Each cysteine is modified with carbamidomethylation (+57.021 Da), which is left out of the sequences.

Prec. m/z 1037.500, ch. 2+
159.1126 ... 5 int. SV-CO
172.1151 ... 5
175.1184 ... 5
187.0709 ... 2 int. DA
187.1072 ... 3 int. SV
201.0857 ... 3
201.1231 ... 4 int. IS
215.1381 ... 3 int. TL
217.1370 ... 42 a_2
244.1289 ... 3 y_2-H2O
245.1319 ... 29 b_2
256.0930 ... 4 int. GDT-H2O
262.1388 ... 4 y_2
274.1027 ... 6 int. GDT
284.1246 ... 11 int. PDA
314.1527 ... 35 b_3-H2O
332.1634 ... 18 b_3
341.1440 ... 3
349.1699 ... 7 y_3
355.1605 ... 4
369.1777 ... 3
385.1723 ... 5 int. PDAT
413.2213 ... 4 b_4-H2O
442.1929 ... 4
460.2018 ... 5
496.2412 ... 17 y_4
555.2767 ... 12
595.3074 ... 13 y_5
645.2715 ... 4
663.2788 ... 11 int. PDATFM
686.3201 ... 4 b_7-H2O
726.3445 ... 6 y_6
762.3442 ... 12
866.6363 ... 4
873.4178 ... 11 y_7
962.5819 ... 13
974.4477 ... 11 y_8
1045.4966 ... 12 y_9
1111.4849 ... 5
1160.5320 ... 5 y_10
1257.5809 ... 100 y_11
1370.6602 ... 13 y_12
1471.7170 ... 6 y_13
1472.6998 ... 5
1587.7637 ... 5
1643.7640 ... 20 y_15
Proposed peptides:
1. MISVGDTLPDATFMVFSDK (prob. 0.99)
Molecular formula: C92H144N20O30S2 | Monoisotopic mass: 2072.9799 Da | Explained intensity: 82% | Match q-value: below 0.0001 | Organism: Ruegeria pomeroyi | Measured neutral mass: 2072.985 Da | Order not fixed by the main ion series: M1-I2, G5-D6, D18-K19

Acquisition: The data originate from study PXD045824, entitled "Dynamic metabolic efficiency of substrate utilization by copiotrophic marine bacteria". The study's record names Alteromonas macleodii and Ruegeria pomeroyi DSS-3. Sample details: strain: DSS-3; material: cells; medium: acetate. Enzymatic digestion was performed using trypsin. The peptides were measured on Orbitrap Fusion.